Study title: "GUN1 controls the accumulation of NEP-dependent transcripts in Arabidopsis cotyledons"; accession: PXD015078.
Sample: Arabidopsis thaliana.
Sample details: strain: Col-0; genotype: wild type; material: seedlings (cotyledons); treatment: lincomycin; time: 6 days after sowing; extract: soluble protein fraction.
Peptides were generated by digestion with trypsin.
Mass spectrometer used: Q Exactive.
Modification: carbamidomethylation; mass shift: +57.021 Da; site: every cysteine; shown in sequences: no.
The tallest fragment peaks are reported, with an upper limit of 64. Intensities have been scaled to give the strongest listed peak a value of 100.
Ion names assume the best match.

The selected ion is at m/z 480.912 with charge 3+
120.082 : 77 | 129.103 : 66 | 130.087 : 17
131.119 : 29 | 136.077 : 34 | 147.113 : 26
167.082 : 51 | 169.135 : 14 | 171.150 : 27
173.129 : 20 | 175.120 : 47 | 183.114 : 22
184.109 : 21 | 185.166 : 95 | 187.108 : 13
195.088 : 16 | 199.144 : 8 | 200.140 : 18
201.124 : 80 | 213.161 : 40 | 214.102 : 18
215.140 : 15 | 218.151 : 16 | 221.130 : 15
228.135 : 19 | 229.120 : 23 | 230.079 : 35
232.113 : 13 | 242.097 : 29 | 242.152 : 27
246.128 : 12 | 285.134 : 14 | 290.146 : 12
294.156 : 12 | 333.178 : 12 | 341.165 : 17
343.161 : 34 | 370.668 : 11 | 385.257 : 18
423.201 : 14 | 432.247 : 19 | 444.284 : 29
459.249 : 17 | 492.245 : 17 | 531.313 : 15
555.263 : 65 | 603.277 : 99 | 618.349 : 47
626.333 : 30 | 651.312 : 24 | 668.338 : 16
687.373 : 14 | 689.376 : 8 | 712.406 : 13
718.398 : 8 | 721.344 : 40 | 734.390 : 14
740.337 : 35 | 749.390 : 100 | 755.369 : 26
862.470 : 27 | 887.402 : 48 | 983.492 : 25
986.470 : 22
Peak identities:
- 200.140: y2-H2O
- 201.124: y2-NH3
- 218.151: y2
- 232.113: a2
- 242.097: b2-H2O
- 294.156: internal GHV
- 333.178: y3
- 341.165: b3-H2O
- 423.201: internal EGHV
- 432.247: y4
- 492.245: y9++
- 555.263: b5-H2O
- 626.333: y6
- 755.369: y7
- 983.492: y9
Proposed peptide: QMVVDIEGHVN[+0.9840]KA [0.99]
Mods: deamidation on N11; Calculated monoisotopic mass: 1439.7079 Da; Matched intensity: 21%; Bond coverage: 6 of 12; Observed mass: 1439.714 Da